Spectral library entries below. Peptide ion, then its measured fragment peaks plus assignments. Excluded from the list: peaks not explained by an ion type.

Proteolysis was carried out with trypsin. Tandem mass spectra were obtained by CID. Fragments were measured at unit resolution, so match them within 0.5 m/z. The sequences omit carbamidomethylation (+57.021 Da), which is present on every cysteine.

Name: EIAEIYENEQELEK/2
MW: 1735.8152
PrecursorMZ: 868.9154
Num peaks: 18
389.13 19 y3
425.07 26 b4-H2O
443.03 21 b4
518.03 20 y4
538.02 25 b5-H2O
556.11 30 b5
646.19 23 y5
719.09 21 b6
775.11 22 y6
848.22 37 b7
849.10 16 b7 isotope
889.17 48 y7
890.13 34 y7 isotope
1018.17 45 y8
1164.31 15 y9-NH3
1181.19 100 y9
1294.28 23 y10
1295.24 21 y10 isotope
Match confidence: 0.99

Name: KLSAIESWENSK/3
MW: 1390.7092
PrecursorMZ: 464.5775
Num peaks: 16
242.08 17 b2
321.69 52 b6++
347.98 16 y3
375.81 100 y6++
400.13 28 b4
449.26 56 b8-H2O++
477.03 67 y4
513.20 74 b5
514.20 30 b5 isotope
642.12 54 b6
643.06 28 b6 isotope
663.08 37 y5
664.13 18 y5 isotope
729.25 10 b7
750.08 37 y6
751.05 21 y6 isotope
Match confidence: 0.99

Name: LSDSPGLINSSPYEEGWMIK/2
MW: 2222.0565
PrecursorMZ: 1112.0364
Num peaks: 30
634.11 10 y5
652.13 7 b7-H2O
670.08 9 b7
671.08 4 b7 isotope
763.13 9 y6
764.13 4 y6 isotope
765.21 13 b8-H2O
766.24 6 b8-H2O isotope
783.15 19 b8
784.16 8 b8 isotope
880.19 5 b9-NH3
892.20 5 y7
897.18 5 b9
910.92 100 y16++
954.38 23 y17++
967.15 5 b10-NH3
984.17 6 b10
1053.18 6 b11-H2O
1071.21 10 b11
1072.17 9 b11 isotope
1102.87 6 prec-H2O++
1152.24 29 y9
1153.24 22 y9 isotope
1239.16 16 y10
1240.25 11 y10 isotope
1326.21 12 y11
1440.24 35 y12
1441.21 39 y12 isotope
1553.26 17 y13
1554.27 18 y13 isotope
Match confidence: 0.99

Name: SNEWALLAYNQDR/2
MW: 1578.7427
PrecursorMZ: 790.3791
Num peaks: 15
532.03 51 y4
684.08 24 b6-NH3
689.69 19 y11++
694.99 90 y5
696.03 30 y5 isotope
701.05 40 b6
766.09 100 y6
767.09 60 y6 isotope
781.01 57 prec-H2O++
814.11 23 b7
879.18 46 y7
880.16 25 y7 isotope
885.13 34 b8
992.30 39 y8
993.21 24 y8 isotope
Match confidence: 0.98